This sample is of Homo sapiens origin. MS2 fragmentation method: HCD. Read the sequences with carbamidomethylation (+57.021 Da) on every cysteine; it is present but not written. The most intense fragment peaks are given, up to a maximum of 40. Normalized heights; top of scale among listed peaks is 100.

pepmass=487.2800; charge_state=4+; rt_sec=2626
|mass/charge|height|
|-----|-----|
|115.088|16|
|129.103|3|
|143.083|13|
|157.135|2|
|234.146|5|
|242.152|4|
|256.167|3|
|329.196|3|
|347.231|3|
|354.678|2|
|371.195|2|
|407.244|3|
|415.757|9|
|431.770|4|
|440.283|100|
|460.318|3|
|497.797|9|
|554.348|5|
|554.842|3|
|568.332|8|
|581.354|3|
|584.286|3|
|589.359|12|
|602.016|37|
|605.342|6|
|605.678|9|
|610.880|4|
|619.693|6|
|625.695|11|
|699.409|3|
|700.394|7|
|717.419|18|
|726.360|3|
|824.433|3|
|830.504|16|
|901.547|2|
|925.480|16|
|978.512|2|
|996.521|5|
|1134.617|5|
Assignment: AATNRPDIIDPAILRPGR 90%
Modifications: none
Explained intensity: 57%
Cleavages seen: 7 of 17
Protein: Nuclear valosin-containing protein-like (NVL, O15381)
Location: 722-739
Stretches of unproven order: N4-D7, P11-R15, P16-R18
Peak labels: a2 115.088 | b2 143.083 | y3 329.196 | b7-H2O 2+ 354.678 | y8-NH3 2+ 431.770 | y8 2+ 440.283 | y9 2+ 497.797 | y15 3+ 568.332 | y5-NH3 581.354 | y16 3+ 602.016 | y11 2+ 610.880 | y17 3+ 625.695 | b7 726.360
Apparently also in the isolation window: AALQELLSK, charge 2, m/z 486.79; its peaks: y2 234.146 | b3 256.167 | y3 347.231 | y4 460.318 | y5 589.359 | y6 717.419 | y7 830.504 | y8 901.547